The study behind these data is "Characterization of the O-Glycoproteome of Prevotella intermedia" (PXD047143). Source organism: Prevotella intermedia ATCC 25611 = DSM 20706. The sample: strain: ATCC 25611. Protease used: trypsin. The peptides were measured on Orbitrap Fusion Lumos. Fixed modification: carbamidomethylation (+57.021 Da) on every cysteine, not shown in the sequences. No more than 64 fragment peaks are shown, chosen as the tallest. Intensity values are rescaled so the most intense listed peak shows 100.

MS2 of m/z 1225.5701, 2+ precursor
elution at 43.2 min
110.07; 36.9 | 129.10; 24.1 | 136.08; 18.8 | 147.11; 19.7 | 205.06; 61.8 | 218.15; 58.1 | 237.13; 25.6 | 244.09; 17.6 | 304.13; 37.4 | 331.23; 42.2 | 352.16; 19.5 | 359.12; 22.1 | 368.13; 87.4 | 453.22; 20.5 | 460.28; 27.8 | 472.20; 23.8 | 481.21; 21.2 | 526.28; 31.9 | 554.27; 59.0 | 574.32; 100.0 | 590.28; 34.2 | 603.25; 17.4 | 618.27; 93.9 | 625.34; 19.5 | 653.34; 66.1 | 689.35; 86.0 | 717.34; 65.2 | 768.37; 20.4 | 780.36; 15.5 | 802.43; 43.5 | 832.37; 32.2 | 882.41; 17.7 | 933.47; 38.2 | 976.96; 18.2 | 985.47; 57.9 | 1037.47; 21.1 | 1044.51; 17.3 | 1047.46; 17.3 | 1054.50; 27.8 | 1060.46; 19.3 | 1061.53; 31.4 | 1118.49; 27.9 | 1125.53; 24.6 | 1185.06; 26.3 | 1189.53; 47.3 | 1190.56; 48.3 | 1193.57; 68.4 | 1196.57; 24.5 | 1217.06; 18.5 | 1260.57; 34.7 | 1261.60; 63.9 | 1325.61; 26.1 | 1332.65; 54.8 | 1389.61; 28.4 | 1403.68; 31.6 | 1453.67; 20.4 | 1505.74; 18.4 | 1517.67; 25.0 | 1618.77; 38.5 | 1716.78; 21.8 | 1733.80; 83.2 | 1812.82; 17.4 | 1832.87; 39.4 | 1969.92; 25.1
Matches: {"GM[Oxidation]YIHVDNTAAAEQMLDNEIAK": 0.99}
PTMs: oxidation on M2
Molecular formula: C103H164N28O37S2
Intensity explained: 91%
Bond coverage: 19 of 21
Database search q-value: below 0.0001
Order not fixed by the main ion series: G1-M2, N8-T9
Peak identities:
mz,ion
110.07,Imm-H
129.10,y1-H2O
136.08,Imm-Y
147.11,y1
205.06,b2
218.15,y2
237.13,int. HV
244.09,int. NE
304.13,b3-CH4SO
331.23,y3
352.16,int. HVD
359.12,int. DNE
368.13,b3
453.22,a4
460.28,y4
472.20,int. LDNE
481.21,b4
554.27,b5-CH4SO
574.32,y5
590.28,a5
618.27,b5
653.34,b6-CH4SO
689.35,y6
717.34,b6
768.37,b7-CH4SO
802.43,y7
832.37,b7
882.41,b8-CH4SO
933.47,y8
976.96,y18-NH3^2+
985.47,y18^2+
1044.51,y9-NH3
1047.46,b9
1054.50,b10-CH4SO
1060.46,b19^2+
1061.53,y9
1118.49,b10
1125.53,b11-CH4SO
1189.53,b11
1193.57,p-CH4SO^2+
1196.57,b12-CH4SO
1217.06,p-NH3^2+
1260.57,b12
1261.60,y11
1325.61,b13-CH4SO
1332.65,y12
1389.61,b13
1403.68,y13
1453.67,b14-CH4SO
1517.67,b14
1618.77,y15
1716.78,y16-NH3
1733.80,y16
1812.82,b17-CH4SO
1832.87,y17
1969.92,y18